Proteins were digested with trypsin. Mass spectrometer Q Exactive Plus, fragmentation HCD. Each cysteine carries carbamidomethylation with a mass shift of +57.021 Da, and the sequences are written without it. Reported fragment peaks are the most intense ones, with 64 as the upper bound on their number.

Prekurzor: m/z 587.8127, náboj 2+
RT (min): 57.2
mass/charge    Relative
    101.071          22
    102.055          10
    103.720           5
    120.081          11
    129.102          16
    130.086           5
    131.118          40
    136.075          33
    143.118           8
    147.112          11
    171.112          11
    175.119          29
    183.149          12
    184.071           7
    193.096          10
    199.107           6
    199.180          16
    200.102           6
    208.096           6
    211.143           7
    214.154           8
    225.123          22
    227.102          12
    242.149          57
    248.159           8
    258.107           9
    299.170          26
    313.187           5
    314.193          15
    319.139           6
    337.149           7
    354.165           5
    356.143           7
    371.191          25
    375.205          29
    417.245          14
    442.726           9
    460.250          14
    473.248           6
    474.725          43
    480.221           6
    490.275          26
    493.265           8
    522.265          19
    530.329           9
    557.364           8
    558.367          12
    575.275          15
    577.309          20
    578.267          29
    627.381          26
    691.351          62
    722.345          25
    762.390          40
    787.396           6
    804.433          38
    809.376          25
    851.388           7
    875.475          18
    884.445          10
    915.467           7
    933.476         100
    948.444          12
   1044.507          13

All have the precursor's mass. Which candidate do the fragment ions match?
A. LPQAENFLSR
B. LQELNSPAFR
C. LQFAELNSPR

Answer: B (LQELNSPAFR). Ion types: b and y; matched: 2 for A, 8 for B and 5 for C.

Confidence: 0.99
Identified fragments: 101.071 is immonium Q, 102.055 is immonium E, 120.081 is immonium F, 175.119 is y1, 214.154 is a2, 225.123 is b2-17, 242.149 is b2, 354.165 is b3-17, 371.191 is b3, 473.248 is y4-17, 490.275 is y4, 522.265 is y9-18^2, 577.309 is y5, 691.351 is y6, 804.433 is y7, 915.467 is y8-18, 933.476 is y8, 1044.507 is y9-17